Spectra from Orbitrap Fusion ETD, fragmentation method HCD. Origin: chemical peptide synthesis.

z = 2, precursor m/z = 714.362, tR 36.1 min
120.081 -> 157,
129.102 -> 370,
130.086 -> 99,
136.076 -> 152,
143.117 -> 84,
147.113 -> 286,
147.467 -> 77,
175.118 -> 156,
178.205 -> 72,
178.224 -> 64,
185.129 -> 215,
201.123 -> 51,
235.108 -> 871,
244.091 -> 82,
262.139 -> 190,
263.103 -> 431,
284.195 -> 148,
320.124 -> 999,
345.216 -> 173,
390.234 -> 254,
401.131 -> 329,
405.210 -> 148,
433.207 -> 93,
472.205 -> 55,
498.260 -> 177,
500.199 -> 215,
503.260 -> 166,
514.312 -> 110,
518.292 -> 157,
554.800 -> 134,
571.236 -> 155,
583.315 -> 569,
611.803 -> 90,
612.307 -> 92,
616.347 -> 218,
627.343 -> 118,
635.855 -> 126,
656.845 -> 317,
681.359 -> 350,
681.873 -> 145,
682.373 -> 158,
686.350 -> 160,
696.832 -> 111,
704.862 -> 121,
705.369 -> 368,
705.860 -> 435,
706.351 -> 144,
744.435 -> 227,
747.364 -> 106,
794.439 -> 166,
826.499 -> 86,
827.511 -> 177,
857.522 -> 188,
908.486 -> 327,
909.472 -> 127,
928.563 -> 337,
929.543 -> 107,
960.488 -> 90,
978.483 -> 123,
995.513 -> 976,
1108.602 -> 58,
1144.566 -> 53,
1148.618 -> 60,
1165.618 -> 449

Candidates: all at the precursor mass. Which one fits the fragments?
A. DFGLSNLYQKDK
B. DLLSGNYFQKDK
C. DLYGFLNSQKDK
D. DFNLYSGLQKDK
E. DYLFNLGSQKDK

A, i.e. DFGLSNLYQKDK.

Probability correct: 0.99
Peaks accounted for:
m/z 120.081: imm F
m/z 129.102: y1-H2O
m/z 130.086: y1-NH3
m/z 136.076: imm Y
m/z 147.113: y1
m/z 201.123: int(LS)
m/z 235.108: a2
m/z 262.139: y2
m/z 263.103: b2
m/z 320.124: b3
m/z 390.234: y3
m/z 405.210: a4
m/z 433.207: b4
m/z 498.260: y8^2+
m/z 518.292: y4
m/z 554.800: y9^2+
m/z 583.315: y10^2+
m/z 656.845: y11^2+
m/z 681.359: y5
m/z 682.373: y5 M+1
m/z 747.364: b7
m/z 794.439: y6
m/z 908.486: y7
m/z 978.483: y8-NH3
m/z 995.513: y8
m/z 1108.602: y9
m/z 1165.618: y10